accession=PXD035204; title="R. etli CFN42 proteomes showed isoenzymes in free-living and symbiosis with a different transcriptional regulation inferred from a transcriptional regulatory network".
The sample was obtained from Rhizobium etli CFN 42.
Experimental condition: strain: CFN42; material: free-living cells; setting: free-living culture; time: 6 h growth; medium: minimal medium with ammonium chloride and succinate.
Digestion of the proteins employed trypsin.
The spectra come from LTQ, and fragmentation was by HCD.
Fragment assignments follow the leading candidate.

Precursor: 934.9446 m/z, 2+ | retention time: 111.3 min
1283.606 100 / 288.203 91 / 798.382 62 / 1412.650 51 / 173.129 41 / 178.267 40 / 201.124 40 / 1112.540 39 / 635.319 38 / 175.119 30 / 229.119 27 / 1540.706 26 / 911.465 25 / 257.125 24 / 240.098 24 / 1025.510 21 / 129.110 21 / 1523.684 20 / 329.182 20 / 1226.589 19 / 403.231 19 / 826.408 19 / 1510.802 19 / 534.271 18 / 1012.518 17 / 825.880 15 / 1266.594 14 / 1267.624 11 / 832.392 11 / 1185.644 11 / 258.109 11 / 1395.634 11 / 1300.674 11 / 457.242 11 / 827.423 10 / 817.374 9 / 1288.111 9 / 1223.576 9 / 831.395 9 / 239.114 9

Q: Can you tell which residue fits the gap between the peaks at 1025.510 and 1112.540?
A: The gap comes to 87.030. The residue that fits is serine (S), residue mass 87.032.

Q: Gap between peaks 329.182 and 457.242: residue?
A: The distance between the peaks is 128.060, which fits the residue mass of glutamine (Q), 128.059.

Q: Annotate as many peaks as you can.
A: 175.12 = y1 | 288.20 = y2 | 403.23 = y3 | 534.27 = y4 | 635.32 = y5 | 798.38 = y6 | 911.47 = y7 | 1025.51 = y8 | 1112.54 = y9 | 1226.59 = y10 | 1283.61 = y11 | 1412.65 = y12 | 1540.71 = y13 | 201.12 = b2 | 329.18 = b3 | 457.24 = b4 | 1395.63 = y12-NH3 | 1523.68 = y13-NH3 | 825.88 = y14-H2O^2 | 173.13 = a2 | 229.12 = internal DL | 240.10 = internal QE-H2O | 257.13 = internal QQ | 258.11 = internal QE

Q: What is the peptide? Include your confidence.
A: SLQQEGNSNIYTMDLR
Confidence in the match: firm

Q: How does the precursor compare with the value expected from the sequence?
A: m/z (calc) = 934.9440; error = +0.7 ppm.

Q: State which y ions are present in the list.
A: y1, y2, y3, y4, y5, y6, y7, y8, y9, y10, y11, y12 and y13.

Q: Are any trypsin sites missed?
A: There are none.